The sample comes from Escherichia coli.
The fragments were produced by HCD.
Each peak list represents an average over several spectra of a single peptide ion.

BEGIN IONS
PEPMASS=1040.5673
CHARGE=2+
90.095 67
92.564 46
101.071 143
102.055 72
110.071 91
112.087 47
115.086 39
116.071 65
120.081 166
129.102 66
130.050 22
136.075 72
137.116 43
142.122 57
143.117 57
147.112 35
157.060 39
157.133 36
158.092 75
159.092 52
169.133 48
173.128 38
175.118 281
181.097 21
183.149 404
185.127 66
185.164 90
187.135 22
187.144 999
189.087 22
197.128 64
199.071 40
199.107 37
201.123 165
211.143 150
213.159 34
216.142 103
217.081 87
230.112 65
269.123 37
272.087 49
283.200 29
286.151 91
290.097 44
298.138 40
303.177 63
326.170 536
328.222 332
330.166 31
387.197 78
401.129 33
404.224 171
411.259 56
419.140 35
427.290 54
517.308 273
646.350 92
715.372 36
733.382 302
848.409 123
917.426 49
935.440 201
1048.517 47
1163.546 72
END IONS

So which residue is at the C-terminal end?
That is arginine (R).

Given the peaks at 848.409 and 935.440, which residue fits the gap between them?
The residue matching the gap of 87.031 is serine (S), residue mass 87.032.

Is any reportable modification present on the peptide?
Yes, a heavy SILAC label on R2.

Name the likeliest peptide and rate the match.
NR(+10.01)TILVPIDISDSELTQR (0.99)

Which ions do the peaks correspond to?
101.071	immonium Q
102.055	immonium E
112.087	immonium R-NH3
158.092	y1-NH3
175.118	y1
272.087	int. SDS-H2O
286.151	y2-NH3
290.097	int. SDS
303.177	y2
326.170	int. PID
328.222	int. TIL
330.166	int. SEL
387.197	y3-NH3
404.224	y3
419.140	int. SDSE
427.290	int. TILV
517.308	y4
646.350	y5
715.372	y6-H2O
733.382	y6
848.409	y7
917.426	y8-H2O
935.440	y8
1048.517	y9
1163.546	y10

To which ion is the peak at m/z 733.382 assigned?
The signal at m/z 733.382 corresponds to y6, namely the last 6 residues (SELTQR), charge 1+.

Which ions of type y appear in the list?
y1, y2, y3, y4, y5, y6, y7, y8, y9 and y10.

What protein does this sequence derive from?
Universal stress protein F (uspF, P37903), residues 2 to 19.